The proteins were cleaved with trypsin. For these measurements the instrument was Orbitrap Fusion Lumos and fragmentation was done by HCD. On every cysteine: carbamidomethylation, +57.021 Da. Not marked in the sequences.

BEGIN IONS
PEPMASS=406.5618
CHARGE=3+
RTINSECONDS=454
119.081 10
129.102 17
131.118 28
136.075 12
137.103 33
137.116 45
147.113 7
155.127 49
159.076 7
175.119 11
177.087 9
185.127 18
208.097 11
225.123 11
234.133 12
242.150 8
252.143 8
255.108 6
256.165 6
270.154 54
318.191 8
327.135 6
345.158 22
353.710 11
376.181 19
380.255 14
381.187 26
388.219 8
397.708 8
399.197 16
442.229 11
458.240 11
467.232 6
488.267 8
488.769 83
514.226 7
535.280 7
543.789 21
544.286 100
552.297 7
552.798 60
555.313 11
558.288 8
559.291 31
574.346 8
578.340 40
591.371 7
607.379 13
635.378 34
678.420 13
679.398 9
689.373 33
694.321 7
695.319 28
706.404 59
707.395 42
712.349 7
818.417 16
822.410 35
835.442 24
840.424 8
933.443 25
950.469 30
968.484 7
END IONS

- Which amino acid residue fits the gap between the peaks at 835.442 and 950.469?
  The gap amounts to 115.027; the matching residue is aspartate (D) at residue mass 115.027.

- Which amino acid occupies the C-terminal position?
  K (lysine).

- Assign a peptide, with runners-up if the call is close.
  QIR[+10.0083]MCK[+8.0142]DLK[+8.0142], probability 0.95

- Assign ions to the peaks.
  y7 2+ = 488.769, b4 2+ = 270.154, y1 = 155.127, y1-H2O = 137.116, b7 = 950.469, b7-NH3 = 933.443, b6 = 835.442, b6-NH3 = 818.417, b2-NH3 = 225.123, b2 = 242.150

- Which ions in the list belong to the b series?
  b2, b4, b6 and b7.

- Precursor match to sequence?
  The mass error is +0.4 ppm, as the calculated m/z is 406.5616.